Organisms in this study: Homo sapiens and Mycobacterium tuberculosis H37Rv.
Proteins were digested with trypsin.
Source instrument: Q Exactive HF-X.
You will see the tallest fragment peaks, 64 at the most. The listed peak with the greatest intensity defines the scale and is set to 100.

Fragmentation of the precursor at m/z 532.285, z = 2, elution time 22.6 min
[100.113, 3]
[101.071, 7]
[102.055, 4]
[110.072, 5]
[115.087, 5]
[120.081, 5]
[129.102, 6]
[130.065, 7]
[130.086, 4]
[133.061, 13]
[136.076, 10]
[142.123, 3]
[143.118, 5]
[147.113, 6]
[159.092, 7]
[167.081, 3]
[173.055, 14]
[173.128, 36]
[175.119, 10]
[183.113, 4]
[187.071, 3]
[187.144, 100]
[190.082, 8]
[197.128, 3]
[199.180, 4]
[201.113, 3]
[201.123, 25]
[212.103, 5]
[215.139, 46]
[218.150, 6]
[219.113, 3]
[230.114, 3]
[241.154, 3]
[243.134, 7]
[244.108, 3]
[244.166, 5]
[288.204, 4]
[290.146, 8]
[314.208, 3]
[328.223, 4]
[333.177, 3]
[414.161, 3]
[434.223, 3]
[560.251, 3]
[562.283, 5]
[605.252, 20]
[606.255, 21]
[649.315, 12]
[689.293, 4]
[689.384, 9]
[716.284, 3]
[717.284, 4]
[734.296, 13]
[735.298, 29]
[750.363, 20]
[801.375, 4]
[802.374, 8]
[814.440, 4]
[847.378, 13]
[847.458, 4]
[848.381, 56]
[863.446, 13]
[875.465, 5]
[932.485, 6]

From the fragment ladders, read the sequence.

The precursor m/z of 532.285 at charge 2+ translates to a neutral mass of 1062.555 Da.

Start at 19.018 (water plus a proton) and follow the y series from the C-terminus:
y1 147.113: +128.095 = K
y2 218.150: +71.037 = A
y3 333.177: +115.027 = D
y4 434.223: +101.046 = T
y? 562.283: +128.060 = a mass that would fit Q, or A + G
y? 649.315: +87.032 = S
y? 750.363: +101.048 = T
y? 863.446: +113.083 = L/I
Subtract the last y ion from the whole peptide (MH+): 200.12 = a mass that would fit L/I + S, or T + V

b ladder as read from the N-terminus, with a proton (1.007) as the base:
b2 201.123: +200.116 = a mass that would fit L/I + S, or T + V
b3 314.208: +113.085 = L/I

Together the steps give (200.116 Da)LTS(128.060 Da)TDAK, with each open stretch written as its mass. Read L as L or I.

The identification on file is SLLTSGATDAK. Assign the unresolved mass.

SL accounts for the 200.116 gap (calc. 200.116).
GA accounts for the 128.060 gap (calc. 128.059).
Total: 1062.556 Da calculated, 1062.555 Da from the precursor.

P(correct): 99%
Fragment matches:
  129.102 y1-H2O
  130.086 y1-NH3
  147.113 y1
  173.128 a2
  183.113 b2-H2O
  201.123 b2
  212.103 GAT-H2O internal
  218.150 y2
  230.114 GAT internal
  314.208 b3
  328.223 LLT internal
  333.177 y3
  434.223 y4
  562.283 y6
  649.315 y7
  750.363 y8
  863.446 y9